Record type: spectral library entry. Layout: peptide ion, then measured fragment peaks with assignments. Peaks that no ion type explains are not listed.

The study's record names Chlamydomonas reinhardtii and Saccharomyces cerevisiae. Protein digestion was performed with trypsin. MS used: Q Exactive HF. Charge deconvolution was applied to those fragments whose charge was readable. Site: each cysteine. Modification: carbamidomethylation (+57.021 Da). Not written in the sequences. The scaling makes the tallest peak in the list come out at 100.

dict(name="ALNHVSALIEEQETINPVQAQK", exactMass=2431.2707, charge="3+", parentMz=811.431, mz_values=np.array([187.1443,215.1394,228.1349,240.0987,241.0815,243.1346,258.1093,258.1449,259.0908,275.1722,311.1699,325.1871,346.2085,396.2227,408.2347,436.2296,439.2278,456.2565,457.2419,474.2672,507.3004,535.2996,573.3411,589.3152,622.3318,653.3627,670.3884,675.3590,693.3687,767.4094,784.4316,789.4293,806.4522,897.5145,919.5367,998.5641,1048.5776,1127.6071,1177.6204,1238.6351,1305.6786,1434.7273,1517.7601]), intensity_values=np.array([7,6,5,15,15,6,18,9,7,6,7,16,19,6,4,8,6,7,12,20,5,26,5,4,17,6,91,10,32,7,86,6,100,30,76,40,42,21,28,5,8,10,15]), label=["internal TI-CO","internal TI","internal LN","internal EQ-H2O","internal EE-H2O","internal IE","internal EQ","y2-NH3","internal EE","y2","internal NPV","internal INP","y3","internal PVQA","a4","b4","internal NPVQ","y4-H2O","y4-NH3","y4","a5","b5","y5","b11++","b6","y6-NH3","y6","b7-H2O","b7","y7-NH3","y7","b8-NH3","b8","y8","b9","y9","b10","y10","b11","y11-NH3","b12","b13","b14-H2O"])
Probability correct: 99%